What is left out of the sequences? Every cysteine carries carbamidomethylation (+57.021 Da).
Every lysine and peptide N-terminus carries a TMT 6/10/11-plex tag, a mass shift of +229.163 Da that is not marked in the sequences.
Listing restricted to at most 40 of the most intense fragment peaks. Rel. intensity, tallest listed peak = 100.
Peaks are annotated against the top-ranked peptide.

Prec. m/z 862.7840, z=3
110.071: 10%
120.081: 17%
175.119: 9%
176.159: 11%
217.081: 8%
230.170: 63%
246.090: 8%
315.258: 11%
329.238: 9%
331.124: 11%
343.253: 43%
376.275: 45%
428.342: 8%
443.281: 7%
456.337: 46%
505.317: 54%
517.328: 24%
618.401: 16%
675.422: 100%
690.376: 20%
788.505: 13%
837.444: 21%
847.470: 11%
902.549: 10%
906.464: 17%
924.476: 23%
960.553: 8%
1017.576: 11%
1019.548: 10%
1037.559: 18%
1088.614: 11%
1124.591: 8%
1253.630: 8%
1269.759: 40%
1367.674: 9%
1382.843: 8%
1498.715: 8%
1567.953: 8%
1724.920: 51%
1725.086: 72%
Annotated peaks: 120.081 [immonium F] | 217.081 [int SE] | 230.170 [tag ion] | 246.090 [int NM] | 329.238 [b1] | 331.124 [int SEN] | 376.275 [y1] | 443.281 [b2] | 505.317 [y2] | 618.401 [y3] | 675.422 [y4] | 690.376 [b4] | 788.505 [y5] | 837.444 [b5] | 902.549 [y6] | 906.464 [b6-H2O] | 924.476 [b6] | 1017.576 [y7] | 1019.548 [b7-H2O] | 1037.559 [b7] | 1088.614 [y8] | 1124.591 [b8] | 1253.630 [b9] | 1367.674 [b10] | 1498.715 [b11]
First choice: VNGW[+3.9949]FSLSENMADNLGIEK
Reliability: 90%
Mods: oxidation to kynurenine on W4
Formula: C108[13C]8H182N26[15N]2O36S
Precursor mass error: +3.9 ppm
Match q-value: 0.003
Protein's organism: Nematostella vectensis
Neutral mass: 2585.330 Da
Order not shown by the fragments: G3-W4

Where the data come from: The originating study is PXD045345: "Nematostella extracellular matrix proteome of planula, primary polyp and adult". The origin of the sample is Nematostella vectensis. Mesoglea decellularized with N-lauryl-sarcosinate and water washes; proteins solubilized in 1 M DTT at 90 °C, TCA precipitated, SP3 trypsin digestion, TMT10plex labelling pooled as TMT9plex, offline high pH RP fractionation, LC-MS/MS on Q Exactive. Experimental condition: material: decellularized mesoglea (extracellular matrix). Enzyme used for proteolysis: trypsin. Acquisition was done on Q Exactive.